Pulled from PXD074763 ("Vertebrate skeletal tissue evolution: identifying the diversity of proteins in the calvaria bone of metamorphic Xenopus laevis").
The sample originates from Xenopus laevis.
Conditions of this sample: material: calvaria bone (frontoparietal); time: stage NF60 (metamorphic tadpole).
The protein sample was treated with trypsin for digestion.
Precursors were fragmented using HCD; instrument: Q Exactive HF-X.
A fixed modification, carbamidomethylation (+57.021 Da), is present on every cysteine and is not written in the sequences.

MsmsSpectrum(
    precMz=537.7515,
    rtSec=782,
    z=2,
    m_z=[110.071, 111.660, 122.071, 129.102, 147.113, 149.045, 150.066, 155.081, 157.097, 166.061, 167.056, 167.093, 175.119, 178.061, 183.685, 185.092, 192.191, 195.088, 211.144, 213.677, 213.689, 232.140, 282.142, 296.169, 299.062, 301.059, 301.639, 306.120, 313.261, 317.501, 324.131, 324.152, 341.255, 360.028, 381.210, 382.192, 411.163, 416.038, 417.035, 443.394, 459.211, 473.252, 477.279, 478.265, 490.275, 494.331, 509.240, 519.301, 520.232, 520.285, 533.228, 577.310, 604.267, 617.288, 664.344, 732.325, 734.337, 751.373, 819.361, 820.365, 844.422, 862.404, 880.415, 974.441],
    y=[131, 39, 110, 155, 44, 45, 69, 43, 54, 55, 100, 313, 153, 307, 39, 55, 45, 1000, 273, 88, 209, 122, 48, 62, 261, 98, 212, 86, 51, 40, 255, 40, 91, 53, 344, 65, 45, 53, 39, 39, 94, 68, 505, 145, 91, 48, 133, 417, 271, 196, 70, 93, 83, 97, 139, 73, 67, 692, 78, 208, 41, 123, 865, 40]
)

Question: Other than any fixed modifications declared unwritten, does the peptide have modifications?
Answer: No modification to report.

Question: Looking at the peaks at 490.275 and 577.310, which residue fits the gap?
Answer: With a residue mass of 87.032, serine (S) matches the gap of 87.035.

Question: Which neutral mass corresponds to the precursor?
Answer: 1073.488 Da, calculated as (m/z − 1.00728) × 2.

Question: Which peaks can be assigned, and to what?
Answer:
110.07: imm(H)
157.10: int SP-CO
167.09: a2
175.12: y1
185.09: int SP
195.09: b2
306.12: b3-H2O
324.13: b3
411.16: b4
473.25: y4-NH3
490.28: y4
509.24: y9++
577.31: y5
664.34: y6
751.37: y7
862.40: y8-H2O
880.42: y8

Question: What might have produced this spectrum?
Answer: GHESSSPAFR
Probability: 0.99